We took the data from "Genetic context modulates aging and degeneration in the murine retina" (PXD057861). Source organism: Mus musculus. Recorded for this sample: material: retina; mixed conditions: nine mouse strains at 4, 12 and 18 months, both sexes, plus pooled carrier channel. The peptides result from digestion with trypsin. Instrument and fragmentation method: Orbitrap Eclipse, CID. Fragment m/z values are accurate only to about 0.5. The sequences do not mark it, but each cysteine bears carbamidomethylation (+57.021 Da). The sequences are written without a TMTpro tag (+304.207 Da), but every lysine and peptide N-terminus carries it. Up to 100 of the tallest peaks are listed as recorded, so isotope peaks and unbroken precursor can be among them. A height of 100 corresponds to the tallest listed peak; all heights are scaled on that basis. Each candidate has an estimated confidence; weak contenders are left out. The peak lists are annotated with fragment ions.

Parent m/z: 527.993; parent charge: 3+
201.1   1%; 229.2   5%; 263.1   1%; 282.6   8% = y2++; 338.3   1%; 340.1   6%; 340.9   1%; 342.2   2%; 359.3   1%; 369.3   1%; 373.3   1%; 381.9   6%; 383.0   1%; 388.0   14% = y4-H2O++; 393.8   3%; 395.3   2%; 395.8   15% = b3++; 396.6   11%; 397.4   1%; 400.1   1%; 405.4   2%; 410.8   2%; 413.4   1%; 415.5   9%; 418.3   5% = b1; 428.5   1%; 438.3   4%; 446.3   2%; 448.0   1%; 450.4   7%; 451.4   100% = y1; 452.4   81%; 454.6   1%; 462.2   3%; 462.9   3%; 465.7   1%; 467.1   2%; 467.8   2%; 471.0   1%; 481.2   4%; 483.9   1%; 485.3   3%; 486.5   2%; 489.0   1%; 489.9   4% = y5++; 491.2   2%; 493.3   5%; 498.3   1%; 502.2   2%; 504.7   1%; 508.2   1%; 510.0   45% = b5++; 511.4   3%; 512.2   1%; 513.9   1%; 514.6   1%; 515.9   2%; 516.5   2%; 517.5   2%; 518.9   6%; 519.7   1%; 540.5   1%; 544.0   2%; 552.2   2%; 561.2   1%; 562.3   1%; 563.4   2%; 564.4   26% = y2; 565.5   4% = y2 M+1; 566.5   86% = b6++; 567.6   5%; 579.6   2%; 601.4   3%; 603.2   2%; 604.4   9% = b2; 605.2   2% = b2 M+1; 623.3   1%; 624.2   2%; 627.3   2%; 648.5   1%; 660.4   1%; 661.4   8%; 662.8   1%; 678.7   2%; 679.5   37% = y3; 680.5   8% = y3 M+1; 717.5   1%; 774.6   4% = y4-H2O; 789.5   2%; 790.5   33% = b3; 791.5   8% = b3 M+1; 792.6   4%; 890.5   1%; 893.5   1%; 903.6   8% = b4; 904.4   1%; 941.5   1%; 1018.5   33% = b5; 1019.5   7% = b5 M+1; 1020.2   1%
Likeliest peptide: LWWLDLK [0.99]
Molecular formula: C66[13C]14H122N12[15N]4O16
Calculated monoisotopic mass: 1580.9576 Da
Share of listed intensity explained: 64%
Bonds covered: 6 of 6
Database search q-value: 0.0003
Source protein: Hemopexin (Hpx, Q91X72)
Location: 378-384
Taxon: Mus musculus
Order not fixed by the main ion series: none